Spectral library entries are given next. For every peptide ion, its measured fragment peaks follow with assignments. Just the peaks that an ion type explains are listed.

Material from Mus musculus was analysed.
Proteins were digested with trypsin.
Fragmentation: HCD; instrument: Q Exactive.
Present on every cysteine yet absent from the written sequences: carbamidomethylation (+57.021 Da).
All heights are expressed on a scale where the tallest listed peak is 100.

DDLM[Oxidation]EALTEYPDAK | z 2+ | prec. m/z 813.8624
129.10 13 y1-H2O | 147.11 19 y1 | 213.09 16 int. PD | 218.15 41 y2 | 344.14 28 b3 | 412.22 17 y4-H2O | 430.23 100 y4 | 593.29 46 y5 | 823.39 58 y7 | 936.47 44 y8
1007.50 32 y9
Assignment confidence: 0.99

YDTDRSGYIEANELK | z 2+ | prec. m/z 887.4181
129.10 34 y1-H2O | 130.09 28 y1-NH3 | 136.08 22 imm. Y | 147.11 47 y1 | 244.09 16 int. NE | 260.20 68 y2 | 315.13 21 int. EAN | 371.23 16 y3-H2O | 503.28 14 y4 | 574.32 30 y5
600.76 21 b10^2 | 640.34 42 y11^2 | 703.37 16 y6 | 748.37 100 y13^2 | 757.82 30 b13^2 | 758.32 36 b13^2 M+1 | 878.90 47 precursor-NH3^2 | 958.39 31 b8 | 1071.47 38 b9 | 1200.52 54 b10
1271.56 25 b11 | 1514.62 69 b13 | 1515.64 72 b13 M+1
Assignment confidence: 0.99